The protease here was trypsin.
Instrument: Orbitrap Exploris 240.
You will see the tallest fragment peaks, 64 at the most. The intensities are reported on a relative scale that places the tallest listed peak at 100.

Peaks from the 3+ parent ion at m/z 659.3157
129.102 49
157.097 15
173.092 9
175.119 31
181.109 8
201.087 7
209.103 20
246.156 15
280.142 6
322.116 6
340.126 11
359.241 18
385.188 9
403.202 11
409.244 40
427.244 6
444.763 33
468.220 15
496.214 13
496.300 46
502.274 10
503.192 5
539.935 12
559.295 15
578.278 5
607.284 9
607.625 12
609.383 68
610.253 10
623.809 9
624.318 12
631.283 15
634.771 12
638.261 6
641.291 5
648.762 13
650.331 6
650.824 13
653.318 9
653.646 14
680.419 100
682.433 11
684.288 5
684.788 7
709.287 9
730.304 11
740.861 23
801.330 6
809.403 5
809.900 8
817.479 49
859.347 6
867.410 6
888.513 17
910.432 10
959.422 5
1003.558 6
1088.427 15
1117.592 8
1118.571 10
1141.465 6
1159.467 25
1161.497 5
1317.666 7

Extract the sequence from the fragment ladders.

The precursor ion at m/z 659.3157 carries charge 3+, so its neutral mass is 1974.925 Da.

From a start of water plus a proton (19.018), the y ions read from the C-terminal end:
y1 175.119: +156.101 = R
y2 246.156: +71.037 = A
y3 359.241: +113.085 = L/I
y4 496.300: +137.059 = H
y5 609.383: +113.083 = L/I
y6 680.419: +71.036 = A
y7 817.479: +137.060 = H
y8 888.513: +71.034 = A
y9 1003.558: +115.045 = D
y10 1117.592: +114.034 = N
y12 1317.666: +200.074 = a gap that could be A + E
What remains between the final y ion and the whole peptide (MH+)? 658.27 = a stretch of undetermined residues

The b ladder begins at 1.007 (a proton) and is read from the N-terminus:
b? 157.097: +156.090 = a gap that could be R, or G + V
b? 496.214: +339.117 = a stretch of undetermined residues
b? 730.304: +234.090 = a gap that could be A + Y, or F + S
b? 859.347: +129.043 = E
b? 1088.427: +229.080 = a gap that could be D + N
b? 1159.467: +71.040 = A

Across the two ladders, b 496.214 to the complement of y 1317.666: 163.06 = Y
Across the two ladders, b 730.304 to the complement of y 1317.666: 71.03 = A

These steps get as far as <156.090><339.117>YAENDAHALHLAR, leaving the gaps open. L is written for L/I.

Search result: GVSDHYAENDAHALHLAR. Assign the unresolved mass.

GV accounts for the 156.090 gap (calc. 156.090).
SDH accounts for the 339.117 gap (calc. 339.118).
Calculated mass 1974.930 Da; observed 1974.925 Da.

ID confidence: 0.99
Peak annotations:
* 175.119 = y1
* 246.156 = y2
* 359.241 = y3
* 496.300 = y4
* 609.383 = y5
* 680.419 = y6
* 817.479 = y7
* 409.244 = y7 2+
* 888.513 = y8
* 444.763 = y8 2+
* 1003.558 = y9
* 502.274 = y9 2+
* 1117.592 = y10
* 559.295 = y10 2+
* 623.809 = y11 2+
* 1317.666 = y12
* 740.861 = y13 2+
* 809.403 = y14 2+
* 578.278 = y15 3+
* 910.432 = y16 2+
* 607.284 = y16 3+
* 157.097 = b2
* 496.214 = b5
* 730.304 = b7
* 859.347 = b8
* 1088.427 = b10
* 1159.467 = b11
* 648.762 = b12 2+
* 684.288 = b13 2+
* 650.331 = y12-H2O 2+
* 650.824 = y12-NH3 2+
* 1141.465 = b11-H2O
* 129.102 = a2
* 468.220 = a5
* 653.318 = p-H2O 3+
* 653.646 = p-NH3 3+
* 173.092 = internal AE-CO
* 181.109 = internal AH-CO
* 201.087 = internal AE
* 209.103 = internal AH
* 280.142 = internal AHA
* 322.116 = internal SDH-H2O
* 340.126 = internal SDH
* 503.192 = internal SDHY
* 684.788 = b13 2+ iso1
* 809.900 = y14 2+ iso1